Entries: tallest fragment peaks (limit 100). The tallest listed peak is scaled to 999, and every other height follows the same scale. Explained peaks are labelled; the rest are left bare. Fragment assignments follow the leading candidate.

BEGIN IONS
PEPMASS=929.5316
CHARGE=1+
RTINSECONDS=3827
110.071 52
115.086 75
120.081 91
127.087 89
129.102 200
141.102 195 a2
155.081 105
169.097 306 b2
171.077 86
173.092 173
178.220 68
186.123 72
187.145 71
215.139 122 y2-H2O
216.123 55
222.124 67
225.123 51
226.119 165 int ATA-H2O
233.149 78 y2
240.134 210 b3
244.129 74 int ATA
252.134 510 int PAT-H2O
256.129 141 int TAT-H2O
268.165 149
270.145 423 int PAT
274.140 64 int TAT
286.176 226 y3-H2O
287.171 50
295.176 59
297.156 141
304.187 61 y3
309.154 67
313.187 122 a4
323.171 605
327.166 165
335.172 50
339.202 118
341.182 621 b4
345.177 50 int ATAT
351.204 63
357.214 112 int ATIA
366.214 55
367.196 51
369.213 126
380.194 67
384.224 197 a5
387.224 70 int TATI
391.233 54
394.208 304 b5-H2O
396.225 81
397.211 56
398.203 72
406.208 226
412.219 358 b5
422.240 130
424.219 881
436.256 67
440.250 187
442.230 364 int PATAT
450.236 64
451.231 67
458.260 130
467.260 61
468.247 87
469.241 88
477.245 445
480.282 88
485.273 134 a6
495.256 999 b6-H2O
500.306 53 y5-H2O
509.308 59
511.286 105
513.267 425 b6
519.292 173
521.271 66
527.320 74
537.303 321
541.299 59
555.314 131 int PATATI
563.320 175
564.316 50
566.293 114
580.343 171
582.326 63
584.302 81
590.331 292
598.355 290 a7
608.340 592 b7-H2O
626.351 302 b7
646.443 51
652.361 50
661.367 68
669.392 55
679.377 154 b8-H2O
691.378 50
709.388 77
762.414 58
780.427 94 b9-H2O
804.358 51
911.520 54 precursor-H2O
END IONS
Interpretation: APATATIATL - 99%
Formula: C41H72N10O14; Calculated mass: 928.5229 Da; Error: +1.5 ppm; Species: Homo sapiens

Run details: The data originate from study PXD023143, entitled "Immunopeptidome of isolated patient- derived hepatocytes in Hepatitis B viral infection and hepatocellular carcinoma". The specimen is from Homo sapiens. Sample details: extract: HLA-I bound peptides (immunoprecipitation). Digestion: none; peptides measured without protease treatment. Measured on Orbitrap Fusion Lumos (HCD).